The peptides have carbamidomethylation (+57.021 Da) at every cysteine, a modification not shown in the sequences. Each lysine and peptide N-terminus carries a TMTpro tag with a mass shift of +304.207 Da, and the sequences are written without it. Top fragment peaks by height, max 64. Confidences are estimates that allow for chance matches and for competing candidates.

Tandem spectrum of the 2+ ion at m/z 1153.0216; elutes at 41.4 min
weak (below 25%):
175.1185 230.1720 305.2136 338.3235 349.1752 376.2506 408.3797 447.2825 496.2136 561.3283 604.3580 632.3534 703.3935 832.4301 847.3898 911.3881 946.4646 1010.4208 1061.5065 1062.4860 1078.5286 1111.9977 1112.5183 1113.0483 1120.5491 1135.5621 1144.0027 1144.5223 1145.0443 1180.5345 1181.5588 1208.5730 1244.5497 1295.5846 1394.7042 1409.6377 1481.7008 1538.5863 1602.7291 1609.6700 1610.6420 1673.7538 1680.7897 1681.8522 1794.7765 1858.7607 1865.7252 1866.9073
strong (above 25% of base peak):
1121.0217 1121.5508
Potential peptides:
1) AANAAENDFSVSQAEM(ox)SSR | 0.99
Formula: C87[13C]7H150N26[15N]2O37S
Mass error: -14.2 ppm
Protein: ATP-binding cassette sub-family F member 1 (ABCF1, Q8NE71)
Residues: 276-294
Organism: Homo sapiens
Measured neutral mass: 2304.029 Da
Annotated peaks: y1 175.12, y3 349.18, y4 496.21, y8 911.39, y11 1244.55, y17 1858.76, b1 376.25, b2 447.28, b3 561.33, b4 632.35, b5 703.39, b6 832.43, b7 946.46, b8 1061.51, b9 1208.57, b10 1295.58, b11 1394.70, b12 1481.70, b14 1680.79, y17-CH4SO 1794.78, precursor-CH4SO 2+ 1121.02, precursor-H2O 2+ 1144.00, precursor-NH3 2+ 1144.52, tag ion 305.21

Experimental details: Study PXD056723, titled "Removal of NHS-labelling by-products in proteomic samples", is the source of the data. The study covers Homo sapiens and Bos taurus. Proteins were cut into peptides with trypsin. Note that the data were acquired on Orbitrap Ascend with HCD fragmentation.